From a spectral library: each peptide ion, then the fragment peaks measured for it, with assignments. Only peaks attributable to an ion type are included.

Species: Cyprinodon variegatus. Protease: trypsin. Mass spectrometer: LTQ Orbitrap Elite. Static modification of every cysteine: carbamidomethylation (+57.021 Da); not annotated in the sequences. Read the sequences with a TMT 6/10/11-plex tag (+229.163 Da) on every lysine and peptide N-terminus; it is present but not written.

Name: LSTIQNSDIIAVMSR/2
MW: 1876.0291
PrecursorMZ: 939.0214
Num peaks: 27
175.1188 26 y1
230.1702 100 cleaved tag
245.1252 7 y2-NH3
298.2125 6 int IIA
315.2592 29 a1
317.1085 6 int NSD
343.2542 30 b1
356.1933 5 int IQN
376.1653 8 y3-NH3
430.2300 6 int STIQ
430.2859 26 b2
503.3392 13 a3
513.3220 8 b3-H2O
531.3333 48 b3
563.2949 10 y5
616.4222 9 a4
644.4178 36 b4
676.3806 8 y6
772.4784 16 b5
789.4657 58 y7
1088.5787 69 b8
1105.5574 8 y10
1173.6613 10 a9
1201.6523 9 b9
1233.6155 10 y11
1447.7498 8 y13
1534.7712 17 y14
Probability correct: 99%

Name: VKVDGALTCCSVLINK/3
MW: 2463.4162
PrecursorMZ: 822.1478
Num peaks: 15
133.0436 5 Imm-C(cam)
230.1705 100 cleaved tag
376.2752 19 y1
479.3133 13 b5^2
490.3182 48 y2
603.4034 36 y3
701.9123 7 b9^2
716.4875 33 y4
815.5541 5 y5
825.4464 9 b11^2
900.5928 60 b4
902.5842 8 y6
1028.6509 79 b6
1141.7256 42 b7
1242.7822 35 b8
Probability correct: 99%